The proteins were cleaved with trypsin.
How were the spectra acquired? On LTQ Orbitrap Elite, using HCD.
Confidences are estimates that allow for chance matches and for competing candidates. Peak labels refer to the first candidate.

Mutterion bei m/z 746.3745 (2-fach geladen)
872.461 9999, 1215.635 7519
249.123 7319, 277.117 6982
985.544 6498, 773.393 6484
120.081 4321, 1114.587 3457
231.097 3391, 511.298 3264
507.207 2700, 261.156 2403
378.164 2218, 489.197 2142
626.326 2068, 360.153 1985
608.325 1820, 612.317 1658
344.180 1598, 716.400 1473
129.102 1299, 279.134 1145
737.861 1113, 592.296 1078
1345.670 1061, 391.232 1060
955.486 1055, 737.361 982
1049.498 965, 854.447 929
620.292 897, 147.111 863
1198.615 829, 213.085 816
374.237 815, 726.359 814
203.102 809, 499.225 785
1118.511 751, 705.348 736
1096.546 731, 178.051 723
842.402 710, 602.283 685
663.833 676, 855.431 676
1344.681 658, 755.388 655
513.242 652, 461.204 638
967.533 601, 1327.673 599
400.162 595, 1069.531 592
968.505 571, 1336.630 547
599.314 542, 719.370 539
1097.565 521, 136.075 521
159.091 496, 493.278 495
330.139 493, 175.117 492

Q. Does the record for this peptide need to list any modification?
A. No, none.

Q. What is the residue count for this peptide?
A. A total of 12 residues.

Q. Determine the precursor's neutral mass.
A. 1490.734 Da [(m/z − 1.00728) × 2].

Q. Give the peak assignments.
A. 147.111 y(1) | 261.156 y(2) | 374.237 y(3) | 511.298 y(4) | 626.326 y(5) | 773.393 y(6) | 872.461 y(7) | 985.544 y(8) | 493.278 y(8)^2+ | 1114.587 y(9) | 1215.635 y(10) | 608.325 y(10)^2+ | 1344.681 y(11) | 277.117 b(2) | 378.164 b(3) | 507.207 b(4) | 620.292 b(5) | 1118.511 b(9) | 129.102 y(1)-H2O | 755.388 y(6)-H2O | 854.447 y(7)-H2O | 855.431 y(7)-NH3 | 967.533 y(8)-H2O | 1097.565 y(9)-NH3 | 1198.615 y(10)-NH3 | 599.314 y(10)-H2O^2+ | 663.833 y(11)-H2O^2+ | 360.153 b(3)-H2O | 489.197 b(4)-H2O | 602.283 b(5)-H2O | 249.123 a(2) | 592.296 a(5) | 737.861 precursor-NH3^2+ | 203.102 int ET-CO | 213.085 int ET-H2O | 231.097 int ET | 344.180 int TEI | 400.162 int FDH | 499.225 int VFDH | 513.242 int FDHI | 120.081 immonium F

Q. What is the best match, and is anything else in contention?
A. FETEIVFDHINK (99%)

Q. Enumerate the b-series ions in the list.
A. b2, b3, b4, b5 and b9.